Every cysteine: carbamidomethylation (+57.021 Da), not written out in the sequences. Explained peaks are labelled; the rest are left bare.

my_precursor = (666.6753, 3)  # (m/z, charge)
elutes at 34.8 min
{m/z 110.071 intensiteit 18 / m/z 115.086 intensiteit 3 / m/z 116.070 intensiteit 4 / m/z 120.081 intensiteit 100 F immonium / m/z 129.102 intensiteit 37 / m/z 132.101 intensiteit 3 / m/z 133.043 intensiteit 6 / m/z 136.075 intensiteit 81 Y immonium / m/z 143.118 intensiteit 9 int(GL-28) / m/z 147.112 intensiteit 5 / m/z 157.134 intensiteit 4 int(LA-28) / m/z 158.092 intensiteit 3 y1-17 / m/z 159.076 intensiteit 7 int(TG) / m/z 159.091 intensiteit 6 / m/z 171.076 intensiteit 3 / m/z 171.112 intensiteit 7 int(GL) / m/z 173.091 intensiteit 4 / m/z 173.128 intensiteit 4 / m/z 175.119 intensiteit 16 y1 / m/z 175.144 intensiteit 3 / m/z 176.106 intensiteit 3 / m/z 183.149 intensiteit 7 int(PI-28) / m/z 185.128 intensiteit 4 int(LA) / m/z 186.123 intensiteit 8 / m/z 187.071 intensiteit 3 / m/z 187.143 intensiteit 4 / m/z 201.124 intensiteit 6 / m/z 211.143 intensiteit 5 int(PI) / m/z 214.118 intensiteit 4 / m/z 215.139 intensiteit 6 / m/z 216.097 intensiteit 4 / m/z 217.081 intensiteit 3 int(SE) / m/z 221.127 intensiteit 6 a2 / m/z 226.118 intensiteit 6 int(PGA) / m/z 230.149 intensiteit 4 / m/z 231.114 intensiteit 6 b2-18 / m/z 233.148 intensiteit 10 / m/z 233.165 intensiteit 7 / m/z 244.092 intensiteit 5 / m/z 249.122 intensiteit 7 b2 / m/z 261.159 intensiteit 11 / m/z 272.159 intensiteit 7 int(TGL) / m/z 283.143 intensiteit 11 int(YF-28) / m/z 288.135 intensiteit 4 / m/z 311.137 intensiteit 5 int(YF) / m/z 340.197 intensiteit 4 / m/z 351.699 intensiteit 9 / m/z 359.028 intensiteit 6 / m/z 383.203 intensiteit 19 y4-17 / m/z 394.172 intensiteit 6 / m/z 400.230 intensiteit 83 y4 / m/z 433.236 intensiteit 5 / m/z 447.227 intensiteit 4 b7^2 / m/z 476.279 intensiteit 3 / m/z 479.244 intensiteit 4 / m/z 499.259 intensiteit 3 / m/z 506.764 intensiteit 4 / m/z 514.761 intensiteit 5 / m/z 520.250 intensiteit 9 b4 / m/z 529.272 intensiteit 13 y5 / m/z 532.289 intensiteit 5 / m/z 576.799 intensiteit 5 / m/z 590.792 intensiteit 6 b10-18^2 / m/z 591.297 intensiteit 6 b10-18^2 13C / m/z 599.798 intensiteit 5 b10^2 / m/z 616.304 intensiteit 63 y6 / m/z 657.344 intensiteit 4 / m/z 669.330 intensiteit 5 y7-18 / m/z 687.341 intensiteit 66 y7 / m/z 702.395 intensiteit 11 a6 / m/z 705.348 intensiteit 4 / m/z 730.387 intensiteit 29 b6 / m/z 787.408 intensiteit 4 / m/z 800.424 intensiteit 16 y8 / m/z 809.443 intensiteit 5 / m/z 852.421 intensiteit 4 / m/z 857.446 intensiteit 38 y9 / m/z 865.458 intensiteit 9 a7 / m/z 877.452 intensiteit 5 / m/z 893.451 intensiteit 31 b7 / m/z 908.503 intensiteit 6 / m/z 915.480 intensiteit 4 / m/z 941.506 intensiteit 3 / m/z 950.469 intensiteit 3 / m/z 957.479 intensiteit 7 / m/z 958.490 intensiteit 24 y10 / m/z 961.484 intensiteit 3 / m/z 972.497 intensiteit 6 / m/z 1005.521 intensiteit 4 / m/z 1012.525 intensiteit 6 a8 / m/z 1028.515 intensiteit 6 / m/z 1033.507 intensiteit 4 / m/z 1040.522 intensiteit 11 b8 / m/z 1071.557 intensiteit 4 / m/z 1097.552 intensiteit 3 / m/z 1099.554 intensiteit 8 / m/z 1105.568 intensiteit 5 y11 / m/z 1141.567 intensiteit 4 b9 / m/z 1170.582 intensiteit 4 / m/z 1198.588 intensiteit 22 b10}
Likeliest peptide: FTRDPIYFTGLASEPGAR
Reliability: 99%
Modifications: none | Monoisotopic mass: 1997.0007 Da | Mass error: +1.7 ppm | Protein: Sortilin (SORT1, Q99523) | Residues: 562-579 | Species: Homo sapiens

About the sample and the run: Organism of origin: Homo sapiens. Fragmentation: HCD.